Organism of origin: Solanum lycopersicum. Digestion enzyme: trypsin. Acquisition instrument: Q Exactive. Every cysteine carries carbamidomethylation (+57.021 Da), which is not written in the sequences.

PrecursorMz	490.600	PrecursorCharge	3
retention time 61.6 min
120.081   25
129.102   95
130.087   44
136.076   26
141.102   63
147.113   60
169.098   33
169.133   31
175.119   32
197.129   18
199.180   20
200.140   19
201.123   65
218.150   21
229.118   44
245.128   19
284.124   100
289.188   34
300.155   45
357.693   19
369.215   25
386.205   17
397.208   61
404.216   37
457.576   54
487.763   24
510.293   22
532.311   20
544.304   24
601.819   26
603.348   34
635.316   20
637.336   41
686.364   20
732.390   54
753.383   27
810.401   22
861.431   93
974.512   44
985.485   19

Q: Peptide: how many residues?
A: 14 residues long.

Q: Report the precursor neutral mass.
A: With 1.00728 as the proton mass, (m/z − 1.00728) × 3 = 1468.778 Da.

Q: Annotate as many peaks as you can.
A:
  147.113 y1 +K
  218.150 y2 +A
  289.188 y3 +A
  404.216 y4 +D
  532.311 y5 +K
  603.348 y6 +A
  732.390 y7 +E
  861.431 y8 +E
  974.512 y9 +L
  487.763 y9++
  544.304 y10++ +L
  601.819 y11++ +D
  637.336 y12++ +A
  457.576 y13+++ +P
  197.129 b2 +VP
  129.102 y1-H2O
  130.087 y1-NH3
  200.140 y2-H2O
  201.123 y2-NH3
  386.205 y4-H2O
  357.693 y7-H2O++
  169.133 a2
  141.102 int. PA-CO
  169.098 int. PA
  229.118 int. DL
  284.124 int. PAD
  300.155 int. ADL
  397.208 int. PADL
  510.293 int. PADLL

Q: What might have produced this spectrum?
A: VPADLLEEAKDAAK - 99%